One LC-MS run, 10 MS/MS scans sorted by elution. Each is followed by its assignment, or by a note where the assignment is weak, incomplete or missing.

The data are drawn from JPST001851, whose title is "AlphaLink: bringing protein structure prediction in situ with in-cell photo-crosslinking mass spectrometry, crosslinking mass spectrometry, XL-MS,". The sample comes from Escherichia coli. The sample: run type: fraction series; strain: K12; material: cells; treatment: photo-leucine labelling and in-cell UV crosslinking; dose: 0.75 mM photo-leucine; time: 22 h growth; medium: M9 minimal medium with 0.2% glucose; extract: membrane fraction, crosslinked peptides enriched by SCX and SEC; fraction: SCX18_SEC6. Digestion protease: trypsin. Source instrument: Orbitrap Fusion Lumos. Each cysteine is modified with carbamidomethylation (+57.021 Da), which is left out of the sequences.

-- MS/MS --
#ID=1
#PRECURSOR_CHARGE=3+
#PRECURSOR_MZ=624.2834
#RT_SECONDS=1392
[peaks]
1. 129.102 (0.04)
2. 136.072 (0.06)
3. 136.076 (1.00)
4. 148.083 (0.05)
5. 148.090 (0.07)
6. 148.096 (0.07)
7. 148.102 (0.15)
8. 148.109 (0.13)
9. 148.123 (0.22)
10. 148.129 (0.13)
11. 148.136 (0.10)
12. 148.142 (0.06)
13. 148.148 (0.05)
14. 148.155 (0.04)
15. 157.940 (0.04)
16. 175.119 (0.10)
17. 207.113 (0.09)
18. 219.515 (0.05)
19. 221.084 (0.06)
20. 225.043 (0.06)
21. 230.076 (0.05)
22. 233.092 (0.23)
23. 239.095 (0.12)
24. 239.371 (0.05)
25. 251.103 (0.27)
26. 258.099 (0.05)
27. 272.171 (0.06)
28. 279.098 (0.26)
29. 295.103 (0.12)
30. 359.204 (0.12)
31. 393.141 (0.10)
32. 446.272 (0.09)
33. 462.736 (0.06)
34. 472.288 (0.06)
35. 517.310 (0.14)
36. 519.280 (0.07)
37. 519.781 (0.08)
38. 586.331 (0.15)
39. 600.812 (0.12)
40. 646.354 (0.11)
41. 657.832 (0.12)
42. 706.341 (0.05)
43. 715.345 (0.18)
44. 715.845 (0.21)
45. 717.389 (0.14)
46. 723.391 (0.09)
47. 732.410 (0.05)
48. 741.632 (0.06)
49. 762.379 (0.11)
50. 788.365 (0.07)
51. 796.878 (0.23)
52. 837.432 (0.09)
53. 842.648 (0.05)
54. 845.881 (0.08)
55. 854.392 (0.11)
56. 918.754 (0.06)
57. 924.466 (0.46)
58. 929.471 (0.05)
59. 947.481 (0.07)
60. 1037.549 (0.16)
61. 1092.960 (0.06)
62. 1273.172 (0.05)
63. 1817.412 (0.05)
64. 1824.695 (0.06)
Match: YDYDNYLSNHNISPR (99%)
Calculated mass: 1869.8282 Da
Order not shown by the fragments: none
Annotated peaks: 136.08 -> imm(Y), 175.12 -> y1, 230.08 -> int. DN, 251.10 -> a2, 272.17 -> y2, 279.10 -> b2, 359.20 -> y3, 393.14 -> int. YDN, 462.74 -> y8++, 472.29 -> y4, 519.28 -> y9++, 519.78 -> y9++ isotope, 586.33 -> y5, 600.81 -> y10++, 657.83 -> y11++, 706.34 -> y12-H2O++, 715.35 -> y12++, 715.85 -> y12++ isotope, 723.39 -> y6, 788.37 -> y13-NH3++, 796.88 -> y13++, 837.43 -> y7, 845.88 -> y14-NH3++, 854.39 -> y14++, 924.47 -> y8, 1037.55 -> y9

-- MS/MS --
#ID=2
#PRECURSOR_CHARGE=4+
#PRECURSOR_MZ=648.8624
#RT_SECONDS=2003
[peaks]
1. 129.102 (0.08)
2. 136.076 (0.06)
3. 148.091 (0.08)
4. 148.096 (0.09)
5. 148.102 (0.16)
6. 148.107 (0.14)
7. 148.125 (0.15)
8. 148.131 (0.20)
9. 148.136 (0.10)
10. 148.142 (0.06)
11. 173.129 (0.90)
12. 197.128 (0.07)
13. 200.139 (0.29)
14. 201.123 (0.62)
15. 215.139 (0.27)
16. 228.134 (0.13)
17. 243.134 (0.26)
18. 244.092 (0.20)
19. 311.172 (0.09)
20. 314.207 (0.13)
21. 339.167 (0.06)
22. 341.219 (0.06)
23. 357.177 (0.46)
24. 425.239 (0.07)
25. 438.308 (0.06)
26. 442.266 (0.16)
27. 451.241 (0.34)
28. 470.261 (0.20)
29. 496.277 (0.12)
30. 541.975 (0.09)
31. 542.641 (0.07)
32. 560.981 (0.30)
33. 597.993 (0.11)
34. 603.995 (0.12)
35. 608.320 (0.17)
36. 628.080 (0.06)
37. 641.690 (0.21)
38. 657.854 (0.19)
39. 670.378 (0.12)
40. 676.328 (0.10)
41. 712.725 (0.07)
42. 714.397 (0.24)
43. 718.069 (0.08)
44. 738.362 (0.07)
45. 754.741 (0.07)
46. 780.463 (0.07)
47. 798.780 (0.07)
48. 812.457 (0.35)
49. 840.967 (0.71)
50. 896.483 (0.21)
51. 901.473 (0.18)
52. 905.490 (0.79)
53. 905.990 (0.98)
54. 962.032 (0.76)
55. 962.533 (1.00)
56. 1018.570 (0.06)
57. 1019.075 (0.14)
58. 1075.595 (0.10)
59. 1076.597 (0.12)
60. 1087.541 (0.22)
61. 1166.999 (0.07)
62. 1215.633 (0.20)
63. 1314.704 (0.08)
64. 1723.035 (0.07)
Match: TVLENIIEGPVIVKGEPKEEATAR (99%)
Calculated mass: 2591.4170 Da
Order not shown by the fragments: T1-V2, P10-V11, G15-E16, P17-K18, E19-R24
Annotated peaks: 173.13 -> a2, 197.13 -> int. PV, 200.14 -> int. NI-CO, 201.12 -> b2, 215.14 -> int. LE-CO, 228.13 -> int. NI, 243.13 -> int. LE, 244.09 -> int. EN, 314.21 -> b3, 339.17 -> int. LEN-H2O, 341.22 -> int. NII, 357.18 -> int. LEN, 425.24 -> b4-H2O, 451.24 -> y8++, 470.26 -> int. LENI, 541.98 -> y15+++, 560.98 -> y16+++, 604.00 -> y17+++, 608.32 -> y11++, 641.69 -> y18+++, 657.85 -> y12++, 670.38 -> b6, 676.33 -> y6, 714.40 -> y13++, 812.46 -> y15++, 840.97 -> y16++, 896.48 -> y17-H2O++, 901.47 -> y8, 905.49 -> y17++, 905.99 -> y17++ isotope, 962.03 -> y18++, 962.53 -> y18++ isotope, 1018.57 -> y19++, 1019.08 -> y19++ isotope, 1075.60 -> y20++, 1087.54 -> y10, 1215.63 -> y11, 1314.70 -> y12

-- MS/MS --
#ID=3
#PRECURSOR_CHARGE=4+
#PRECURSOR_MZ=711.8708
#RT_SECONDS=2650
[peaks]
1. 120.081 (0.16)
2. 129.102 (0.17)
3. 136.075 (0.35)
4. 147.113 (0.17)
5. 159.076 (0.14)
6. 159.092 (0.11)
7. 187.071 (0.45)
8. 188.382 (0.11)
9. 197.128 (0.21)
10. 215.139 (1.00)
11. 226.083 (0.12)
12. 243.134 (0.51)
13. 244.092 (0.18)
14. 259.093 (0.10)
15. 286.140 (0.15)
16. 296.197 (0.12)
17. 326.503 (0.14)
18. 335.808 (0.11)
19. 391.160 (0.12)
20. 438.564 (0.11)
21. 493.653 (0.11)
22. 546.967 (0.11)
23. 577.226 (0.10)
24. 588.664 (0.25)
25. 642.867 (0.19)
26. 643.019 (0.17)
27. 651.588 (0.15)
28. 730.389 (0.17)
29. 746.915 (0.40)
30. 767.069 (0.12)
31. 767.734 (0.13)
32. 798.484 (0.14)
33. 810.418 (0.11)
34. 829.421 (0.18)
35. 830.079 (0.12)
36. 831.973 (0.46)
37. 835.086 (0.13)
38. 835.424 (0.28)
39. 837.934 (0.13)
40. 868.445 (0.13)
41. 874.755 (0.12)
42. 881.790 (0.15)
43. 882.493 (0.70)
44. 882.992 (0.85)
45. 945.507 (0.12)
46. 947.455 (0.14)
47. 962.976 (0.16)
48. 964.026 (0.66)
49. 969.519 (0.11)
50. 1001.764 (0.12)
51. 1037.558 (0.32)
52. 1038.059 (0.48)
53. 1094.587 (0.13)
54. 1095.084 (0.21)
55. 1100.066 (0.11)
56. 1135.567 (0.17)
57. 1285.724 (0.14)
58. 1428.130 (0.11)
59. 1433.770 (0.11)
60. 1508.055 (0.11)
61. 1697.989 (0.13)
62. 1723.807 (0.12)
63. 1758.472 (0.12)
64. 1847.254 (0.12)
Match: ELVGEENFYTGIAHGEQERLQLALK (90%)
Calculated mass: 2843.4454 Da
Order not shown by the fragments: E1-L2, G4-E6, G11-I12, A13-H14, G15-L24
Annotated peaks: 120.08 -> imm(F), 129.10 -> y1-H2O, 136.08 -> imm(Y), 147.11 -> y1, 159.08 -> int. TG, 187.07 -> int. GE, 215.14 -> a2, 226.08 -> int. EN-H2O, 243.13 -> b2, 244.09 -> int. EN, 259.09 -> int. EE, 286.14 -> int. VGE, 391.16 -> int. ENF, 588.66 -> y16+++, 642.87 -> y11++, 643.02 -> y17+++, 746.92 -> y13++, 831.97 -> y15++, 835.09 -> y22+++, 835.42 -> y22+++ isotope, 882.49 -> y16++, 882.99 -> y16++ isotope, 964.03 -> y17++, 1037.56 -> y18++, 1038.06 -> y18++ isotope, 1094.59 -> y19++, 1095.08 -> y19++ isotope

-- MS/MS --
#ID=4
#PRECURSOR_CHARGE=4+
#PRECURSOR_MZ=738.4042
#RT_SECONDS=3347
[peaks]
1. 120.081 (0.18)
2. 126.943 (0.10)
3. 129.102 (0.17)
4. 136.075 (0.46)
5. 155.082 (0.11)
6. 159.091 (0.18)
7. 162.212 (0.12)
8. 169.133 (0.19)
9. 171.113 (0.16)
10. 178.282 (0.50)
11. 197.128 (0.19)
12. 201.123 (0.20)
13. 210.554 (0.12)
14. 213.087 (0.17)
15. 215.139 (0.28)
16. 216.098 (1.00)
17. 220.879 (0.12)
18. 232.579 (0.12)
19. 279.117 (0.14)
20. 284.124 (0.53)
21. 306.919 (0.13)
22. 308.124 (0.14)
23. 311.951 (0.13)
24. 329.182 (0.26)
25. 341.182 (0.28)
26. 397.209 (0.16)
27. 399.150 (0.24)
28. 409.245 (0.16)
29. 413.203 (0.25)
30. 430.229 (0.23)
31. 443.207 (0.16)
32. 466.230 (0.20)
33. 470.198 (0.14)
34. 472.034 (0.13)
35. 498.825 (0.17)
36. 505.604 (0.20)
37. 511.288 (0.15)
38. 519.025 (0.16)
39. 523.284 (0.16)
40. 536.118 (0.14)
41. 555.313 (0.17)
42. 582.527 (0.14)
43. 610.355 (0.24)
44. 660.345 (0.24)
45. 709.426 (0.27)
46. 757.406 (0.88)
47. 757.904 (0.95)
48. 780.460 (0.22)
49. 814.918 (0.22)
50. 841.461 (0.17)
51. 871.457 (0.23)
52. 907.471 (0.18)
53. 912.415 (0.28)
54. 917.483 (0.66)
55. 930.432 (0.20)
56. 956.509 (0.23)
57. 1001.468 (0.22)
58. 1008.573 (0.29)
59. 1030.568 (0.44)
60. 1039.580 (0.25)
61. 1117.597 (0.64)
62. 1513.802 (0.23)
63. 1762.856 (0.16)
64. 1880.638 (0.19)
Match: TNLTPDKLGVVALDPDALSISGLHNYVK (90%)
Calculated mass: 2949.5811 Da
Order not shown by the fragments: T1-N2, P5-V10, V11-A12, P15-L18, S21-L23, Y26-K28
Annotated peaks: 129.10 -> y1-H2O, 136.08 -> imm(Y), 171.11 -> int. LG, 197.13 -> int. LT-H2O, 201.12 -> int. LS, 213.09 -> int. PD, 215.14 -> int. LT, 216.10 -> b2, 284.12 -> int. PDA, 329.18 -> b3, 341.18 -> int. PDK, 397.21 -> int. ALDP, 399.15 -> int. DPDA, 409.25 -> y3, 413.20 -> b4-NH3, 430.23 -> b4, 511.29 -> b10-H2O++, 523.28 -> y4, 610.36 -> int. PDKLGV, 660.35 -> y5, 757.41 -> y14++, 757.90 -> y14++ isotope, 814.92 -> y15++, 871.46 -> y16++, 917.48 -> y8, 956.51 -> y18++, 1030.57 -> y9, 1039.58 -> b10, 1117.60 -> y10, 1513.80 -> y14

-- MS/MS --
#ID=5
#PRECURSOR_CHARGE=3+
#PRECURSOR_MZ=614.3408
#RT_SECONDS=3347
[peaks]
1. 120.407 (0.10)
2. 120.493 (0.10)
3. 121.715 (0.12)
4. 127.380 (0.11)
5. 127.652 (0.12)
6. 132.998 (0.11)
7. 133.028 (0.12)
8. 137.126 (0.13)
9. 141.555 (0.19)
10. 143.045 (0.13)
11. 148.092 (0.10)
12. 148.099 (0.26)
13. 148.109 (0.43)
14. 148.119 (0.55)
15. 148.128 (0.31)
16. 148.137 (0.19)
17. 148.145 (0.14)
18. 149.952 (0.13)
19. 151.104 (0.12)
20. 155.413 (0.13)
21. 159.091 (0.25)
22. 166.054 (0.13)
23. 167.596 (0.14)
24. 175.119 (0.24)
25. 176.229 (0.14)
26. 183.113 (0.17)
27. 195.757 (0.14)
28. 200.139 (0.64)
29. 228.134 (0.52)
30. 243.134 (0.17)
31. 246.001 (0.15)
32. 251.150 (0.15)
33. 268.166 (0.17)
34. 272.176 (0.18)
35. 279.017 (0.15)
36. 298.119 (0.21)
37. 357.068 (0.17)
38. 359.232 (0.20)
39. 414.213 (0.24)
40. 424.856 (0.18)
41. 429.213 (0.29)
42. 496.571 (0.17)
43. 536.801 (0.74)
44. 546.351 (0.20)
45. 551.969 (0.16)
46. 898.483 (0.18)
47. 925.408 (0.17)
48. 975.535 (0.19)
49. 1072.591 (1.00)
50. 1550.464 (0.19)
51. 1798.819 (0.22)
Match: NLIEWLPGSTIWAGKR (90%)
Calculated mass: 1839.9996 Da
Order not shown by the fragments: N1-L2, I3-L6, G8-K15
Annotated peaks: 159.09 -> imm(W), 175.12 -> y1, 200.14 -> a2, 228.13 -> b2, 268.17 -> int. LPG, 429.21 -> int. IEW, 536.80 -> y10++, 975.54 -> y9, 1072.59 -> y10

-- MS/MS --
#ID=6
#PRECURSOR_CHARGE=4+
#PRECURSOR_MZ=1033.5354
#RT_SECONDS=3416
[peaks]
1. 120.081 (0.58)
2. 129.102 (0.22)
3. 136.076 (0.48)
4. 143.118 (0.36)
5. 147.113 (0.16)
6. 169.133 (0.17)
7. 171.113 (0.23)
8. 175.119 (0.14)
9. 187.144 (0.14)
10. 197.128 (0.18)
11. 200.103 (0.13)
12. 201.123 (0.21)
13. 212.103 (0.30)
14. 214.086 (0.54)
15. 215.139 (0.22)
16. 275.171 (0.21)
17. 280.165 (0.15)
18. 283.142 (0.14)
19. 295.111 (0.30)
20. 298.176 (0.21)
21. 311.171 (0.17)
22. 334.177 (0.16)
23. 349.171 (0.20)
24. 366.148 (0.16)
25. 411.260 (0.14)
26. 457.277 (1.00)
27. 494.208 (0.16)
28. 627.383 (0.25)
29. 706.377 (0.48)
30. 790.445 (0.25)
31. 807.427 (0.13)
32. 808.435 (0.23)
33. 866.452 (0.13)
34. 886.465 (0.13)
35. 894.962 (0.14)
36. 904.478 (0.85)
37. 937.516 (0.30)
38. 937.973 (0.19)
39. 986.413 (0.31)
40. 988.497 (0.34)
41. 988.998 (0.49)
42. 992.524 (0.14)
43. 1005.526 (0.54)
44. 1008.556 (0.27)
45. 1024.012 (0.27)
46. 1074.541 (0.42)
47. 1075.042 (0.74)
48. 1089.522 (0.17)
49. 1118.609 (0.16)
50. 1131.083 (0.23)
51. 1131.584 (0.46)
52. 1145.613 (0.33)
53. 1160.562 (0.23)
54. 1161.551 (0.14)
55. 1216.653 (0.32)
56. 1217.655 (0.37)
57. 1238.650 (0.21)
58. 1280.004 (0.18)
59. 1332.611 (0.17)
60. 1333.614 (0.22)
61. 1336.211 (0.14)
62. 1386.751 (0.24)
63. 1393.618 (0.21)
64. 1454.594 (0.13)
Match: FM(ox)AQMLTHIAGDKPVTILTATSGDTGAAVAHAFYGLPNVK (99%)
Calculated mass: 4130.0969 Da
Order not shown by the fragments: F1-M2, M5-I9, G11-D12, P14-I17, S22-D24, T25-A27, A28-V29, G35-L36, P37-V39
Annotated peaks: 120.08 -> imm(F), 129.10 -> y1-H2O, 136.08 -> imm(Y), 143.12 -> int. AV-CO, 147.11 -> y1, 169.13 -> int. PV-CO, 171.11 -> int. AV, 187.14 -> int. LT-CO, 197.13 -> int. PV, 200.10 -> int. AQ, 201.12 -> int. VT, 212.10 -> int. PN, 215.14 -> int. LT, 280.17 -> int. PVT-H2O, 295.11 -> b2, 298.18 -> int. PVT, 311.17 -> int. PNV, 334.18 -> int. YGL, 366.15 -> b3, 411.26 -> int. PVTI, 457.28 -> y4, 494.21 -> b4, 627.38 -> y6, 790.45 -> y7, 808.44 -> y16++, 937.52 -> y8, 937.97 -> y19++, 988.50 -> y20++, 989.00 -> y20++ isotope, 992.52 -> b18++, 1008.56 -> y9, 1024.01 -> y21++, 1074.54 -> y22++, 1075.04 -> y22++ isotope, 1089.52 -> b9, 1131.08 -> y23++, 1131.58 -> y23++ isotope, 1145.61 -> y10, 1160.56 -> b10, 1216.65 -> y11, 1217.66 -> y11 isotope, 1332.61 -> b12, 1333.61 -> b12 isotope, 1336.21 -> y27++, 1386.75 -> y13

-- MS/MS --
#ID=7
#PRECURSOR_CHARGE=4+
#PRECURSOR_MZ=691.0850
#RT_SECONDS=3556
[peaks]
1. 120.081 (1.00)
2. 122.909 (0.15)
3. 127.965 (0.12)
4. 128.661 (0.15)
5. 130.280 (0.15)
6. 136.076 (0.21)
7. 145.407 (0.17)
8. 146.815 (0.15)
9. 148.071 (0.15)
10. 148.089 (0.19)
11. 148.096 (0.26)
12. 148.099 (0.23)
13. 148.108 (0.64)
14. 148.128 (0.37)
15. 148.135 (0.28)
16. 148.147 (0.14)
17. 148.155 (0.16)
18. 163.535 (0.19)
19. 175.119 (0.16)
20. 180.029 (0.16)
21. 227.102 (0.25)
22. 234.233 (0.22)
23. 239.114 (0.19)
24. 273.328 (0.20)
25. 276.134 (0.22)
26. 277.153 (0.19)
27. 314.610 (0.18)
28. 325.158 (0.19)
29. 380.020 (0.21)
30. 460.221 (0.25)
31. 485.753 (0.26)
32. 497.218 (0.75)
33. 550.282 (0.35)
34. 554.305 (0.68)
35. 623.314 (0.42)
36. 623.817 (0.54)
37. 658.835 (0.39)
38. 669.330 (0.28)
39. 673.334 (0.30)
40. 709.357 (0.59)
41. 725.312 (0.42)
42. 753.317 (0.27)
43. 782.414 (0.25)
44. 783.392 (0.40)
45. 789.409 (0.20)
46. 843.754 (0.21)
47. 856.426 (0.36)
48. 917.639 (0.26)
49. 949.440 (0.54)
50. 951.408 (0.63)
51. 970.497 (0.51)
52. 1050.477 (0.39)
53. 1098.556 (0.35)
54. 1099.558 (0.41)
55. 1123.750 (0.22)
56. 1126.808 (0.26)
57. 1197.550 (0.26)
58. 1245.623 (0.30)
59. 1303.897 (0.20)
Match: VMHEPMPEVFFTAFGASTLDHELR (99%)
Calculated mass: 2760.3040 Da
Order not shown by the fragments: V1-E4, P5-M6, P7-E8, G15-A16, S17-T18, H21-L23
Annotated peaks: 120.08 -> imm(F), 175.12 -> y1, 227.10 -> int. EP, 276.13 -> int. AFG, 485.75 -> y8++, 497.22 -> b4, 554.31 -> y4, 623.31 -> y11++, 623.82 -> y11++ isotope, 658.84 -> y12++, 669.33 -> y5, 709.36 -> y13++, 725.31 -> b6, 782.41 -> y6, 856.43 -> y15++, 951.41 -> b8, 970.50 -> y8, 1050.48 -> b9, 1098.56 -> y10, 1099.56 -> y10 isotope, 1197.55 -> b10, 1245.62 -> y11

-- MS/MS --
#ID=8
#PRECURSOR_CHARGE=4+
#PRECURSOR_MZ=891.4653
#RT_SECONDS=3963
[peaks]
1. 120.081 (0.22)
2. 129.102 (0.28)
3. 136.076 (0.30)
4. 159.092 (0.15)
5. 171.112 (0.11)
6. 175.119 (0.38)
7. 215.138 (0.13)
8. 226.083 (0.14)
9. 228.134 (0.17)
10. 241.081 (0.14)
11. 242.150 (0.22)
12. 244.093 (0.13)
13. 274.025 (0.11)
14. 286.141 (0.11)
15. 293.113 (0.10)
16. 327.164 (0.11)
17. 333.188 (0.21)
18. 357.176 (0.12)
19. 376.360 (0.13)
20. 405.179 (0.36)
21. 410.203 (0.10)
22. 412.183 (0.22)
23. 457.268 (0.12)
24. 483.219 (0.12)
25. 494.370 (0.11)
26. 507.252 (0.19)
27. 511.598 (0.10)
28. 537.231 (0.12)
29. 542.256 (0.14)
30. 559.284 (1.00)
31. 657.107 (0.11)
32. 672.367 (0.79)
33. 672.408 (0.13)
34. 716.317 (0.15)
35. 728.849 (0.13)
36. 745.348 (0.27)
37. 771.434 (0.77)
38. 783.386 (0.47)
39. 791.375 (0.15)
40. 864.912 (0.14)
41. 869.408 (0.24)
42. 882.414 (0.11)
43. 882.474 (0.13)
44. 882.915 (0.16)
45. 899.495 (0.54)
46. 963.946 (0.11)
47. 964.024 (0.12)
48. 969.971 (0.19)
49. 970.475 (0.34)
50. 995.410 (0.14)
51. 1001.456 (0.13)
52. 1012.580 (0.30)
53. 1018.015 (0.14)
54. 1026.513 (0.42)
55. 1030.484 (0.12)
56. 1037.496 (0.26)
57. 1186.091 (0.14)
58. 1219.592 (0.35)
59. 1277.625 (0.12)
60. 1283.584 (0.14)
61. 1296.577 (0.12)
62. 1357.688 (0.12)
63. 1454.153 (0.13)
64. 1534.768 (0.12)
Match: M(ox)KEPPDTVVLGCTHFPLLQEELLQVLPEGTR (90%)
Calculated mass: 3561.8211 Da
Order not shown by the fragments: M1-E3, P4-V9, L10-H14, P16-L17, Q19-E21, P27-E28, G29-T30
Annotated peaks: 120.08 -> imm(F), 171.11 -> int. LG, 175.12 -> y1, 228.13 -> int. QV, 242.15 -> int. LQ, 333.19 -> y3, 405.18 -> b3, 507.25 -> b9++, 542.26 -> y5-NH3, 559.28 -> y5, 672.37 -> y6, 771.43 -> y7, 791.38 -> b14++, 864.91 -> b15++, 882.47 -> y8-NH3, 899.50 -> y8, 969.97 -> b17++, 970.48 -> b17++ isotope, 1012.58 -> y9, 1018.02 -> b18-NH3++, 1026.51 -> b18++, 1219.59 -> b21++

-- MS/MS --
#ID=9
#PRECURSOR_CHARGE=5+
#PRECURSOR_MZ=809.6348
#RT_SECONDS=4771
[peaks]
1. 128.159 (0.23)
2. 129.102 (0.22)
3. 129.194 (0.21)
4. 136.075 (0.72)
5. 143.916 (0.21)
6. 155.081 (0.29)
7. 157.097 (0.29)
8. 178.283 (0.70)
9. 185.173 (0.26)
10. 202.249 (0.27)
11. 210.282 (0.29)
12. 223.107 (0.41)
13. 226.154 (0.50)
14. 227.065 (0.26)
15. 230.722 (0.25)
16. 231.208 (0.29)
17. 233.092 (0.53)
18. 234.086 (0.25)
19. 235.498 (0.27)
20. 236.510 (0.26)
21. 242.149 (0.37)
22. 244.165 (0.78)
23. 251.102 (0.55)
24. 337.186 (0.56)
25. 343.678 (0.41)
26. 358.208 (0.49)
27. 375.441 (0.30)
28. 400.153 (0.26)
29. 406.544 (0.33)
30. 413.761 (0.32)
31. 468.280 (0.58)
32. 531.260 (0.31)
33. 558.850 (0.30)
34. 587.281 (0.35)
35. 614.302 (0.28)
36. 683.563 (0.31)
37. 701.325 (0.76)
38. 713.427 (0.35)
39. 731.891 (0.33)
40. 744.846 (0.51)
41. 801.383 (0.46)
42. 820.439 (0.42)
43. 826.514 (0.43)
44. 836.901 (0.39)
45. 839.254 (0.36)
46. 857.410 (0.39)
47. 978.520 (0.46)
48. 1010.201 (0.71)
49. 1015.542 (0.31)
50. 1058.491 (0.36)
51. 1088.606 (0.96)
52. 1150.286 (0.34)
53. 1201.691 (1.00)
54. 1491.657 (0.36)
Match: YSVPGVTLISPPPHHDIYSIEDLAQLIFDLKQVNPK (60%) or something else (40%)
Annotated peaks: 129.10 -> y1-H2O, 136.08 -> imm(Y), 223.11 -> a2, 226.15 -> y2-H2O, 233.09 -> b2-H2O, 244.17 -> y2, 251.10 -> b2, 358.21 -> y3, 413.76 -> y7++, 468.28 -> int. PGVTL, 713.43 -> y6, 826.51 -> y7, 1088.61 -> y9, 1201.69 -> y10

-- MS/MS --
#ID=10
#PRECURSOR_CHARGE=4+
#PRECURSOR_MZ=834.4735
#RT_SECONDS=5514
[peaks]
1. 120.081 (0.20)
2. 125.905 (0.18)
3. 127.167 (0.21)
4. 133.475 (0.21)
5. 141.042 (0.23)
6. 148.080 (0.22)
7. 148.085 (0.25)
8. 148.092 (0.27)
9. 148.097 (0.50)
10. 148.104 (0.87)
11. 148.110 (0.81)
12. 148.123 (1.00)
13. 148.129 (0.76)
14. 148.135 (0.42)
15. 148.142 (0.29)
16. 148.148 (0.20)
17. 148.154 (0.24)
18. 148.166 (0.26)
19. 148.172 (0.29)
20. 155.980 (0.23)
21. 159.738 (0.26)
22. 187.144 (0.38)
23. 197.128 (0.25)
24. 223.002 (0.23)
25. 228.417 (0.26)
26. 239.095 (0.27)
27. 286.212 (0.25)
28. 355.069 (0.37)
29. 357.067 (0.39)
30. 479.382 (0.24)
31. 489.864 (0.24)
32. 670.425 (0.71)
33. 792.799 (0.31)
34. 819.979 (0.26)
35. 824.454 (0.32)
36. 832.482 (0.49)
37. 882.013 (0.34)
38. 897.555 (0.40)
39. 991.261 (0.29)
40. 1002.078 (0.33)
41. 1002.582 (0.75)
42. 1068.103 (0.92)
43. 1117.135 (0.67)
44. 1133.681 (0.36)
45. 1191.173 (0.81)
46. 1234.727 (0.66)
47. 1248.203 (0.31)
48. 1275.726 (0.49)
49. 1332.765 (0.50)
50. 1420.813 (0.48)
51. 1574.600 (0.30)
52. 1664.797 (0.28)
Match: LTEGASILGLFVMGALVNKWTHVNIPLVVSR (90%)
Calculated mass: 3333.8635 Da
Order not shown by the fragments: L1-L8, G9-F11, V12-M13, G14-K19, H22-V23, N24-I25, P26-R31
Annotated peaks: 120.08 -> imm(F), 187.14 -> a2, 197.13 -> b2-H2O, 670.43 -> y6, 824.45 -> b9-H2O, 897.56 -> y8, 1002.08 -> y18++, 1002.58 -> y18++ isotope, 1117.14 -> y20++, 1133.68 -> y10, 1234.73 -> y11, 1275.73 -> y23++, 1420.81 -> y12